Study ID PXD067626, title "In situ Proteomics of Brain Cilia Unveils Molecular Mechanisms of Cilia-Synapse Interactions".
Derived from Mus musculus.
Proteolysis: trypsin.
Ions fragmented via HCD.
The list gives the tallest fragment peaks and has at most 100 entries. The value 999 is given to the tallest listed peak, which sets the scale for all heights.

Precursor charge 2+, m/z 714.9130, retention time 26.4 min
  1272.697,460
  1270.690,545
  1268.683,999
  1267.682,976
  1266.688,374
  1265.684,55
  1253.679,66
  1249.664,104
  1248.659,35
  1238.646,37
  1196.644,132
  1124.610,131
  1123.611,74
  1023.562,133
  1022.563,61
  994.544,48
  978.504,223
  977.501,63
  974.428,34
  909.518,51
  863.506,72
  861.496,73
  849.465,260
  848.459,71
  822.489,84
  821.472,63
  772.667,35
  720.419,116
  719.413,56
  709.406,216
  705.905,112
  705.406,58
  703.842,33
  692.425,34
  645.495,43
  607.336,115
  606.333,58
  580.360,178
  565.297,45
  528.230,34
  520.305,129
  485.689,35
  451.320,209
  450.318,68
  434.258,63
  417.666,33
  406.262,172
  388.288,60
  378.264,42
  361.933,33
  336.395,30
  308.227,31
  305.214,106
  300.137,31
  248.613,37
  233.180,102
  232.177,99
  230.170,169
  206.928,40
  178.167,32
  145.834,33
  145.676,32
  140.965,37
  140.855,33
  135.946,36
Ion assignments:
451.32  y1 +K(+304.21)
580.36  y2 +E
709.41  y3 +E
822.49  y4 +L
909.52  y5 +S
1023.56  y6 +N
406.26  b1 +(+304.21)-T
520.31  b2 +N
607.34  b3 +S
720.42  b4 +L
849.47  b5 +E
978.50  b6 +E
378.26  a1
692.43  a4
821.47  a5
705.91  precursor-H2O++
305.21  intact tag
Best candidate: (+304.21)-TNSLEEK(+304.21) [almost certain]
Mods: a TMTpro tag on the N-terminus and a TMTpro tag on K7 | Elemental formula: C49[13C]14H107N11[15N]4O21 | Precursor mass error: -0.2 ppm | Taxon: Mus musculus | Order not fixed by the main ion series: none